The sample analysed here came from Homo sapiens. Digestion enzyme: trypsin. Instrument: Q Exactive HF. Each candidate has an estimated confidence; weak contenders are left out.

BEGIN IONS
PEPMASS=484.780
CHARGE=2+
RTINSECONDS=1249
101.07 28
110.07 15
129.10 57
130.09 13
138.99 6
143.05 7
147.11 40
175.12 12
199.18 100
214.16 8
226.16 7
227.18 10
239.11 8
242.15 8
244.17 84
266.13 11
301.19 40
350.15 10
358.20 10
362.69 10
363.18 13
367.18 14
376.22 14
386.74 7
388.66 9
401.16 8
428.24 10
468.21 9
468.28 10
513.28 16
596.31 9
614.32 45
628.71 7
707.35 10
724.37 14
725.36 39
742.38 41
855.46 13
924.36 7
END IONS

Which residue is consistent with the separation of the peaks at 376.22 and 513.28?
Observed difference: 137.06. Matching residue: histidine (H). Residue mass: 137.06.

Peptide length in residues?
The peptide has 8 residues.

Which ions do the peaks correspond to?
147.11 (y1 +K) | 376.22 (y3 +QT) | 513.28 (y4 +H) | 614.32 (y5 +T) | 742.38 (y6 +Q) | 855.46 (y7 +L) | 428.24 (y7++) | 227.18 (b2 +LL) | 129.10 (y1-H2O) | 130.09 (y1-NH3) | 358.20 (y3-H2O) | 596.31 (y5-H2O) | 724.37 (y6-H2O) | 725.36 (y6-NH3) | 362.69 (y6-H2O++) | 363.18 (y6-NH3++) | 199.18 (a2) | 214.16 (LQ-CO internal) | 239.11 (TH internal) | 242.15 (LQ internal) | 266.13 (HQ internal) | 367.18 (QTH internal) | 101.07 (imm Q) | 110.07 (imm H)

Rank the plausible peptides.
1. LLQTHQTK (0.99)

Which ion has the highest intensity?
Peak at m/z 199.18, assigned a2: the first 2 residues (LL), charge 1+, minus CO.

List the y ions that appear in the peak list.
y1, y3, y4, y5, y6 and y7.